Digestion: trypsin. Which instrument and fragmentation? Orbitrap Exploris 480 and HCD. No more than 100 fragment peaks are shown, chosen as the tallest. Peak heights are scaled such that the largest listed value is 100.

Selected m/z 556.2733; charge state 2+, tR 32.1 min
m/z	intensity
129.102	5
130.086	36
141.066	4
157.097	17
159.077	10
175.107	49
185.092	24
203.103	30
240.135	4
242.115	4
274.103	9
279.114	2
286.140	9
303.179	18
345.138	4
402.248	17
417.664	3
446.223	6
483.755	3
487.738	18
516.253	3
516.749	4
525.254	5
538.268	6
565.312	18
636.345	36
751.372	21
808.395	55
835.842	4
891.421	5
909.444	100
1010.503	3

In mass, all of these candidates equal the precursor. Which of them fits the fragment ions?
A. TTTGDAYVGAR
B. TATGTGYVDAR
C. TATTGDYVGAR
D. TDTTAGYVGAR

Candidate A. The counts of b and y ions that match are 9 for A, 2 for B, 4 for C and 4 for D.

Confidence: secure, 99%
Identified fragments: y9 (909.44) | y8 (808.40) | a2 (175.11) | y6 (636.35) | b2 (203.10) | b2-H2O (185.09) | y7 (751.37) | y5 (565.31) | y3 (303.18) | internal VG (157.10) | y4 (402.25) | internal TG (159.08) | internal TGD (274.10) | b3-H2O (286.14) | y9-H2O^2+ (446.22) | internal VG-CO (129.10) | y9-H2O (891.42) | internal TG-H2O (141.07) | y10 (1010.50)